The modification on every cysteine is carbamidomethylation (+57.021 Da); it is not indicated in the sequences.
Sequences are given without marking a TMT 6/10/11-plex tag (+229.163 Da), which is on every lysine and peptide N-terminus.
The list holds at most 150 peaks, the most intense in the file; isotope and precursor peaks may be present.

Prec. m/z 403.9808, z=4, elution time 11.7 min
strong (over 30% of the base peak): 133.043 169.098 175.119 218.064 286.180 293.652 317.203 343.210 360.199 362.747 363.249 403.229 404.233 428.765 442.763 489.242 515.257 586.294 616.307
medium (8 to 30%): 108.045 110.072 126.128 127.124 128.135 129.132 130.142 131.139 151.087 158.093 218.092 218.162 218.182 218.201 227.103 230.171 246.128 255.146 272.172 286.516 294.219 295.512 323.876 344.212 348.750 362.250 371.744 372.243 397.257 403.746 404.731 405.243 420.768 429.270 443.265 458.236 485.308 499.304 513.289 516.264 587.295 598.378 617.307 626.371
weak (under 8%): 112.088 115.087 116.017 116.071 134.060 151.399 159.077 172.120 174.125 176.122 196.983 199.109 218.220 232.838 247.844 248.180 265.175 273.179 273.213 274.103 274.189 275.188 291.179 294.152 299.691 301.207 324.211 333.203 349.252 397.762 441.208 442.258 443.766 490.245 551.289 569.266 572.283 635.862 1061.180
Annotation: 175.12 y1 +R, 272.17 y2 +P, 343.21 y3 +A, 458.24 y4 +D, 515.26 y5 +G, 616.31 y6 +T, 294.22 b1 2+ +K, 362.75 b2 2+ +H, 442.76 b3 2+ +C, 295.51 b3 3+, 499.30 b4 2+ +I, 333.20 b4 3+, 158.09 y1-NH3, 255.15 y2-NH3, 441.21 y4-NH3, 274.10 internal TGD, 110.07 imm(H), 112.09 imm(R-NH3), 133.04 imm(C(cam)), 230.17 whole tag, 126.13 reporter ion, 127.12 reporter ion, 128.14 reporter ion, 129.13 reporter ion, 130.14 reporter ion, 131.14 reporter ion, 176.12 y1 isotope, 344.21 y3 isotope, 363.25 b2 2+ isotope, 443.27 b3 2+ isotope, 443.77 b3 2+ 2nd isotope, 516.26 y5 isotope, 617.31 y6 isotope
Putative peptide: KHCITGDAPR
Confidence: 99%
Close rivals: none
Chemical formula: C63[13C]8H119N19[15N]2O19S
Calculated mass: 1611.8921 Da
Precursor mass error: +1.2 ppm
Explained intensity: 44%
Bond coverage: 9 of 9
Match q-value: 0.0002
Source protein: ubiquitinyl hydrolase 1 (Usp35, F1M8S4)
Location: 640-649
Protein's organism: Rattus norvegicus
Observed mass: 1611.894 Da
Order not shown by the fragments: none

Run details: Material from Rattus norvegicus was analysed. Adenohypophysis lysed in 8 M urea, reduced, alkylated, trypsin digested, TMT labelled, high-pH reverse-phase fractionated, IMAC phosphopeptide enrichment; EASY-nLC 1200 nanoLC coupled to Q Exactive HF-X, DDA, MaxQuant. The sample: material: adenohypophysis; multiplexed conditions: negative control and GnRH (gonadorelin) treated. The proteins were cleaved with trypsin. Frag. method: HCD.